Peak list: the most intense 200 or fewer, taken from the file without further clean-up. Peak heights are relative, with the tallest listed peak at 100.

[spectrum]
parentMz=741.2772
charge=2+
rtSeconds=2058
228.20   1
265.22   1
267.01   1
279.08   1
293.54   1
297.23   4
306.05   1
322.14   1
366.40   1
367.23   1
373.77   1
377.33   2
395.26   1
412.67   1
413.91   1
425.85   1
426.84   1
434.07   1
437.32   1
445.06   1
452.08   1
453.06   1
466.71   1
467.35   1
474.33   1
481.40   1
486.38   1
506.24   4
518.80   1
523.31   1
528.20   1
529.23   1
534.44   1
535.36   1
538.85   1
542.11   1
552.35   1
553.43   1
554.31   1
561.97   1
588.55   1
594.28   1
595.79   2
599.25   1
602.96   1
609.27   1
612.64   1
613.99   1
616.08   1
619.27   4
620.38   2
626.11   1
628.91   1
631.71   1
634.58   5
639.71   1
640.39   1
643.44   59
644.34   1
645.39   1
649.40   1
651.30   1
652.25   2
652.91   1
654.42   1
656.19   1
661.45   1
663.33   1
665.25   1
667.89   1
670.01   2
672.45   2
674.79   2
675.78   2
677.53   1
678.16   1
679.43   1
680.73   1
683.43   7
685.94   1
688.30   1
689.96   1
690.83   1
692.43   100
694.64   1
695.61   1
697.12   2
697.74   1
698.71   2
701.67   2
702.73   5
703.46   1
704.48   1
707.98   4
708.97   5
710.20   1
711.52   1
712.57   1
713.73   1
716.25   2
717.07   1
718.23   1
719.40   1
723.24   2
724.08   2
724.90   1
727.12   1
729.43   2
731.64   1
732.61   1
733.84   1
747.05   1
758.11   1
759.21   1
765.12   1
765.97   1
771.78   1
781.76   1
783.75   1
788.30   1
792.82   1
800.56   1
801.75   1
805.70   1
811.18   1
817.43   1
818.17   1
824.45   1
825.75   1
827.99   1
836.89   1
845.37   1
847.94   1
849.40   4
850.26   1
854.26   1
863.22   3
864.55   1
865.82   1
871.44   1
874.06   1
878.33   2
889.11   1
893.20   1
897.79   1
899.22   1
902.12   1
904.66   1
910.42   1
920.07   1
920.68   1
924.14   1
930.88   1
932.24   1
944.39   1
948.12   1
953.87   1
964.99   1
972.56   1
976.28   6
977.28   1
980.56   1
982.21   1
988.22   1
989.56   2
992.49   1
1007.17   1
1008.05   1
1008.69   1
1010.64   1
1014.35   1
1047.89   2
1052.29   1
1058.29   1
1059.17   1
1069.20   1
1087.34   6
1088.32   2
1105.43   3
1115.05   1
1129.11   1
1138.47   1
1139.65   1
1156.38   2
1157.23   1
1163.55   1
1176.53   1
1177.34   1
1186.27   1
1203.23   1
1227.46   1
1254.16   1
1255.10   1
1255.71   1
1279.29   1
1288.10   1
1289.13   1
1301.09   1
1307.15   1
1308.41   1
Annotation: 297.23 b3-98; 506.24 y4; 619.27 y5; 620.38 y5 iso1; 692.43 parent-98^2; 849.40 y7; 850.26 y7 iso1; 863.22 b7; 976.28 b8; 977.28 b8 iso1; 1105.43 b9; 1156.38 y10-98; 1157.23 y10-98 iso1
Peptide candidates:
1) RAS[Phospho]S[Phospho]ADDIEAMR: 99%
PTMs: phosphorylation on S3 and phosphorylation on S4 | Molecular formula: C51H90N18O27P2S | Calculated mass: 1480.5419 Da | Precursor error: -1.4 ppm | Share of listed intensity explained: 38% | From protein: Voltage-gated inwardly rectifying potassium channel KCNH2 (Kcnh2, O35219) | Residues: 283-294 | Observed mass: 1480.540 Da

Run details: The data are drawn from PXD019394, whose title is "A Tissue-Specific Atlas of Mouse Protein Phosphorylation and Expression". Taxon: Mus musculus. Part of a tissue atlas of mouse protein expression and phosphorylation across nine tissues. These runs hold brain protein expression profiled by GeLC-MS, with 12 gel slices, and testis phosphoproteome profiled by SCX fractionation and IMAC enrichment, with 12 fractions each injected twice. Recorded for this sample: run type: fraction series; material: testis; extract: phosphopeptides, SCX-IMAC enrichment; fraction: 6. Proteolytic enzyme: trypsin. These are CID spectra acquired on LTQ Orbitrap. MS2 resolution: low (0.5 m/z tolerance).